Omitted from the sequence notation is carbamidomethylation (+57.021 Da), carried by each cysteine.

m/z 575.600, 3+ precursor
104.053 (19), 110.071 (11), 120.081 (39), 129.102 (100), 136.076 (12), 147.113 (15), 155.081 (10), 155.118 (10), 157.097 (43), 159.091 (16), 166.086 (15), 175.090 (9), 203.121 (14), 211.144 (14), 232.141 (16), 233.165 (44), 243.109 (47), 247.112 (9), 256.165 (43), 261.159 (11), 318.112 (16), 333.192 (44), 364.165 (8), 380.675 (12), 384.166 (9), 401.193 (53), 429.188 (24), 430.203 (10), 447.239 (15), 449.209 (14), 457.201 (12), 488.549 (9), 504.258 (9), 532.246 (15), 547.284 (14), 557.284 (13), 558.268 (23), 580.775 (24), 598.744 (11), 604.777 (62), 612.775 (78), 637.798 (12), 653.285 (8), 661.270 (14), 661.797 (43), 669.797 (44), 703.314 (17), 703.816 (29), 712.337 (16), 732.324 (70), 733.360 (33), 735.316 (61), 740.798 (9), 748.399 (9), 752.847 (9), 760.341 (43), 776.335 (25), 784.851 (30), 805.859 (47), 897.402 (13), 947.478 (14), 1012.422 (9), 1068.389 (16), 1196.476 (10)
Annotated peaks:
104.05 → imm(M)
110.07 → imm(H)
129.10 → a2
157.10 → b2
232.14 → y2
256.17 → b3
380.68 → y8 2+
532.25 → y6
604.78 → y12 2+
653.29 → y13-NH3 2+
661.80 → y13 2+
703.31 → y14-CH4SO 2+
703.82 → y14-CH4SO 2+ M+1
735.32 → y14 2+
752.85 → y15-CH4SO 2+
760.34 → y8
776.34 → y15-NH3 2+
784.85 → y15 2+
897.40 → y9
1012.42 → y10
Rank 1: GVVM[Oxidation]NPVDHPMGGGEGR
Confidence: 0.98
Modifications: oxidation on M4
Theoretical neutral mass: 1723.7770 Da

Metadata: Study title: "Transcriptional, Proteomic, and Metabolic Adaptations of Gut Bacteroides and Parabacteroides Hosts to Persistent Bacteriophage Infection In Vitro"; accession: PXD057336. Digest: trypsin. Which instrument and fragmentation? Orbitrap Exploris 480 and HCD.